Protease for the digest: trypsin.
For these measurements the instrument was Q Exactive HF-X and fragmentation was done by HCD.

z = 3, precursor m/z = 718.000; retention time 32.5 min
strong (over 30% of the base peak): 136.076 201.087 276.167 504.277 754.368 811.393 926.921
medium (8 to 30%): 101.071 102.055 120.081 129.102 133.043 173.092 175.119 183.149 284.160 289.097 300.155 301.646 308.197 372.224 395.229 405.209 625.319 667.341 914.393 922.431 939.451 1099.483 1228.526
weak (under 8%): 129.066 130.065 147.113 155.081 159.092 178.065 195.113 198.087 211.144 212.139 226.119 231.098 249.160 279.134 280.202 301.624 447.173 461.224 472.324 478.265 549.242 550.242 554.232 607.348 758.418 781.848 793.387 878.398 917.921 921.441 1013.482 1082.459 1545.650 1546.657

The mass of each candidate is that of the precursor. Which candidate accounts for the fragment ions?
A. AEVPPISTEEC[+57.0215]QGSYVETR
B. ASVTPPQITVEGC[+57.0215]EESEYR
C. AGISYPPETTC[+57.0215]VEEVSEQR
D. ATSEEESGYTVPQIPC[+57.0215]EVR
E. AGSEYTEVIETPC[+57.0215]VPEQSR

Option A: AEVPPISTEEC[+57.0215]QGSYVETR. The matched b and y ions number 17 for A, 1 for B, 2 for C, 2 for D and 2 for E.

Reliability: 99%
Labelled peaks: 101.071 imm. Q | 102.055 imm. E | 133.043 imm. C(cam) | 136.076 imm. Y | 173.092 a2+ | 175.119 y1+ | 183.149 int. PI-CO | 195.113 int. PP | 201.087 b2+ | 211.144 int. PI | 231.098 int. TE | 276.167 y2+ | 289.097 int. C[+57.0215]Q | 300.155 b3+ | 308.197 int. PPI | 395.229 int. PPIS | 405.209 y3+ | 447.173 int. STEE | 461.224 y8-H2O++ | 504.277 y4+ | 550.242 y9++ | 607.348 b6+ | 625.319 int. PPISTE | 667.341 y5+ | 754.368 y6+ | 793.387 y7-H2O+ | 811.393 y7+ | 878.398 y15++ | 917.921 y16-H2O++ | 921.441 y8-H2O+ | 922.431 y8-NH3+ | 926.921 y16++ | 939.451 y8+ | 1082.459 y9-NH3+ | 1099.483 y9+ | 1228.526 y10+ | 1545.650 y13+ | 1546.657 y13+ iso1